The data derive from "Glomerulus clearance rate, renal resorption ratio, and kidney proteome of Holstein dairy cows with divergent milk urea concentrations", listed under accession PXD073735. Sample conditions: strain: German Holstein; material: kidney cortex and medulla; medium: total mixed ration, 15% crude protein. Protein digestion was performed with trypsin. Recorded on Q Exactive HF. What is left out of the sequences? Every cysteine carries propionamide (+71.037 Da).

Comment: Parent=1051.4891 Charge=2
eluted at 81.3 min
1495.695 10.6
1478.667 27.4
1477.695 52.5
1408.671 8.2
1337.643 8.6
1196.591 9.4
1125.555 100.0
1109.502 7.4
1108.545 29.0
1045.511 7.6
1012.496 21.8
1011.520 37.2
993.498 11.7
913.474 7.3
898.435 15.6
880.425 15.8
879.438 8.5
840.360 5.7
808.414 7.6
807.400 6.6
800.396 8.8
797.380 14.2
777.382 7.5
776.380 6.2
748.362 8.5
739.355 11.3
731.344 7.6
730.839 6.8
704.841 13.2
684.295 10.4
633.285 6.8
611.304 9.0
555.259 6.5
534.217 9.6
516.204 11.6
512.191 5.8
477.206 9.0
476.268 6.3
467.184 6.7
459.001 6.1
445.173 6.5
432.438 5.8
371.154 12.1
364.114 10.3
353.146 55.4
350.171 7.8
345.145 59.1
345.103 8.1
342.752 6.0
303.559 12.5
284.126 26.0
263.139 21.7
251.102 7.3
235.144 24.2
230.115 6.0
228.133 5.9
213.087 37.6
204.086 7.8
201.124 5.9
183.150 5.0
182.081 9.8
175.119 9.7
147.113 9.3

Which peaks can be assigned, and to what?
{"y1": 182.081, "y2": 345.145, "b6": 611.304, "b7": 797.380, "b8": 898.435, "b9": 1011.520, "b10": 1125.555, "b12": 1337.643, "b13": 1408.671, "b14": 1495.695, "b8-H2O": 880.425, "b9-H2O": 993.498, "b10-NH3": 1108.545, "b14-H2O": 1477.695, "b14-NH3": 1478.667, "a2": 183.150, "PD internal": 213.087, "LN internal": 228.133, "YV-CO internal": 235.144, "SY internal": 251.102, "YV internal": 263.139, "PDA internal": 284.126, "SYV internal": 350.171, "PDAS internal": 371.154, "PDASY internal": 534.217, "PDASYV internal": 633.285, "PDPSTW internal": 684.295}

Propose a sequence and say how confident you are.
IPDPSTWTLNPDASYVYY [98%]

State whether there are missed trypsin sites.
No missed cleavages.

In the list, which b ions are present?
b6, b7, b8, b9, b10, b12, b13 and b14.

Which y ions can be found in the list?
y1 and y2.